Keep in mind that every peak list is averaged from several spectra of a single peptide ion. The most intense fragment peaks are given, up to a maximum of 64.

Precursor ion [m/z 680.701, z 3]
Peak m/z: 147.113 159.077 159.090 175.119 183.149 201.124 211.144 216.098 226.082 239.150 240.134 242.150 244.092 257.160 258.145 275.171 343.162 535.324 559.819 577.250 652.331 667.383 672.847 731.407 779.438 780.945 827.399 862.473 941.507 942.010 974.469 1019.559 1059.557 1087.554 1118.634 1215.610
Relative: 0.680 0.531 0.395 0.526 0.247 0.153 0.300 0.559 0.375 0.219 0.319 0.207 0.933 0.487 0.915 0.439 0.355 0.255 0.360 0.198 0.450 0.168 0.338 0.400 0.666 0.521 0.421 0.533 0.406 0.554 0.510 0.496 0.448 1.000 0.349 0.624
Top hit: SAGTYVQIVARDGAYVTLR, 90%
Chemical formula: C90H146N26O28
Monoisotopic mass: 2039.0800 Da
Cleavages seen: 8 of 18
Fragment matches:
ion	m/z
b2	159.08
y1	175.12
b3	216.10
DGA internal	244.09
y12^2	667.38
y13^2	731.41
y7	779.44
y14^2	780.95
y15^2	862.47
y17^2	941.51
y17^2 M+1	942.01

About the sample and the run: Organism(s): Escherichia coli. Fragmentation was done with HCD.